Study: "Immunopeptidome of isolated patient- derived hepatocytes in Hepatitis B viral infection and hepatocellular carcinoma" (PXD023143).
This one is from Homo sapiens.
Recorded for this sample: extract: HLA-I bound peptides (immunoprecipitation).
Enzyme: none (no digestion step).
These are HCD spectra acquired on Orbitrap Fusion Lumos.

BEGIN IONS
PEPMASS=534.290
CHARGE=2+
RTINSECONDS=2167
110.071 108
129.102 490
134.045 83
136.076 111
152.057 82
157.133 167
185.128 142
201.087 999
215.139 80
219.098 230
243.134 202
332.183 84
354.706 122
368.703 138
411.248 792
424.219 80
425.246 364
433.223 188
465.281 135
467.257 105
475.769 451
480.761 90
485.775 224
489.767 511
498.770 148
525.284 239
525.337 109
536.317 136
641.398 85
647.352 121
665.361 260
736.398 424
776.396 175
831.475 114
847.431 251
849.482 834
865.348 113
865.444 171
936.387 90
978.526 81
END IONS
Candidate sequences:
1. (pyro)-QPKKAEALEA [99%]
Elemental formula: C47H78N12O16
Bonds covered: 6 of 9
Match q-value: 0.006
Protein: Anaphase-promoting complex subunit 5 (ANAPC5, Q9UJX4)
Protein's organism: Homo sapiens
Order taken from the database: Q1-K4
Explained peaks: 157.133 [int(AL-CO)]; 185.128 [int(AL)]; 201.087 [y2-H2O+]; 215.139 [int(LE-CO)]; 219.098 [y2+]; 243.134 [int(LE)]; 332.183 [y3+]; 368.703 [b7++]; 425.246 [b8++]; 465.281 [b4+]; 480.761 [b9-H2O++]; 489.767 [b9++]; 525.284 [precursor-H2O++]; 536.317 [b5+]; 647.352 [b6-H2O+]; 665.361 [b6+]; 736.398 [b7+]; 831.475 [b8-H2O+]; 849.482 [b8+]; 978.526 [b9+]